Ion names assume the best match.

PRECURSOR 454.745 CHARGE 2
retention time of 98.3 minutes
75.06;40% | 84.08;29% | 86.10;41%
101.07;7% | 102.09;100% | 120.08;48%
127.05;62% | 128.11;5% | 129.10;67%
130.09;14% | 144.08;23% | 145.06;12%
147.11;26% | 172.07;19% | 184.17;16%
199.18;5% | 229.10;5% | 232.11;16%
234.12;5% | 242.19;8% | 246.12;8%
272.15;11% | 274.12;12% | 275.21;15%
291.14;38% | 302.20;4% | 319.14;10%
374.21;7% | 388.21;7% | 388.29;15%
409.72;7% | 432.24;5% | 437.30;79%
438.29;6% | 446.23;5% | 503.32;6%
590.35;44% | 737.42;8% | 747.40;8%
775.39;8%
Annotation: {"y(1)": 147.11, "y(2)": 275.21, "y(3)": 388.29, "y(4)": 503.32, "y(5)": 590.35, "y(6)": 737.42, "b(1)": 172.07, "b(2)": 319.14, "y(1)-H2O": 129.10, "y(1)-NH3": 130.09, "a(1)": 144.08, "a(2)": 291.14, "prec-NH3++": 446.23, "immonium K-NH3": 84.08, "immonium L/I": 86.10, "immonium F": 120.08}
Candidates, best first: {"(cam)-NFSDIKK": "70%", "(cam)-NFSDLKK": "20%"}
Neutral mass: 907.475 Da

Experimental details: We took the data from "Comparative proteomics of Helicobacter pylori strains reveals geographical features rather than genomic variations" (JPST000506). The enzyme used for digestion was trypsin.